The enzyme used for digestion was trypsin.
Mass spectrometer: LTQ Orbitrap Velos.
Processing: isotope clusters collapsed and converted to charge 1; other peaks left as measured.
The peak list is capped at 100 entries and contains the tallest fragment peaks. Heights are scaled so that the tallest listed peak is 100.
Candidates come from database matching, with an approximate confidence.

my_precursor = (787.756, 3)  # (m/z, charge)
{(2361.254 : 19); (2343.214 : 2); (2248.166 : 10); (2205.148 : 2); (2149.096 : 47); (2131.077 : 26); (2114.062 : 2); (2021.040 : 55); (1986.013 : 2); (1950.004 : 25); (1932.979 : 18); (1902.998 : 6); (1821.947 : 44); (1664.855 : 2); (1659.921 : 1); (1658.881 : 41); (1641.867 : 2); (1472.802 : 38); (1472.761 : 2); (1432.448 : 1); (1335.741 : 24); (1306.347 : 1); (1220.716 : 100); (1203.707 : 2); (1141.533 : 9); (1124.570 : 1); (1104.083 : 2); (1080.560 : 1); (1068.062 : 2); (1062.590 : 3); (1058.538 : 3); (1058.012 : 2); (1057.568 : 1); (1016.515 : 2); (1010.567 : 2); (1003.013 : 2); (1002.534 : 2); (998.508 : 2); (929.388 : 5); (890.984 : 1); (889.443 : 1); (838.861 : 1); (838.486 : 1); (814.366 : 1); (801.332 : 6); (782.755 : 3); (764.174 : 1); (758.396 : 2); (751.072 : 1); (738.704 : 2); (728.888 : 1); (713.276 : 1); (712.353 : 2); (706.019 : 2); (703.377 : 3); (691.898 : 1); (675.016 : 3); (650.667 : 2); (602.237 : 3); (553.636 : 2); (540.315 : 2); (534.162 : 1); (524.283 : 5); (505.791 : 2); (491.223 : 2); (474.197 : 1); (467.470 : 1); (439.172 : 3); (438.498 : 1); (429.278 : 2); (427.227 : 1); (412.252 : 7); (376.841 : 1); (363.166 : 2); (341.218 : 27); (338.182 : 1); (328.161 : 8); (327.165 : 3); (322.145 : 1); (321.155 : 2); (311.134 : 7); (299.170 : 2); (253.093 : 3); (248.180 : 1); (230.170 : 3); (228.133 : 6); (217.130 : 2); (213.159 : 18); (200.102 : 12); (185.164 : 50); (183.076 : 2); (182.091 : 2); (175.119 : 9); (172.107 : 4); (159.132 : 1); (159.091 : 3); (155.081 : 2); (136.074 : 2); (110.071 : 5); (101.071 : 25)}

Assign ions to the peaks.
| m/z | ion |
|---|---|
| 175.119 | y1 |
| 338.182 | y2 |
| 524.283 | y4 |
| 327.165 | y5 2+ |
| 505.791 | y6 2+ |
| 1220.716 | y8 |
| 1335.741 | y9 |
| 1472.802 | y10 |
| 1658.881 | y11 |
| 1821.947 | y12 |
| 1950.004 | y13 |
| 2021.040 | y14 |
| 2149.096 | y15 |
| 2248.166 | y16 |
| 213.159 | b2 |
| 341.218 | b3 |
| 412.252 | b4 |
| 540.315 | b5 |
| 703.377 | b6 |
| 1141.533 | b9 |
| 321.155 | y2-NH3 |
| 1641.867 | y11-NH3 |
| 1932.979 | y13-NH3 |
| 2131.077 | y15-H2O |
| 185.164 | a2 |
| 2361.254 | p |
| 172.107 | int(QA-CO) |
| 200.102 | int(QA) |
| 228.133 | int(VQ) |
| 253.093 | int(HD) |
| 299.170 | int(VQA) |
| 328.161 | int(QAQ) |
| 363.166 | int(AQY) |
| 427.227 | int(VQAQ) |
| 439.172 | int(WHD) |
| 491.223 | int(QAQY) |
| 602.237 | int(YWHD) |
| 101.071 | Imm-Q |
| 110.071 | Imm-H |
| 136.074 | Imm-Y |
| 159.091 | Imm-W |
| 230.170 | intact tag |

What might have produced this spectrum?
LVQAQYWHDPIK(tmt)ESVYR
Probability: 0.99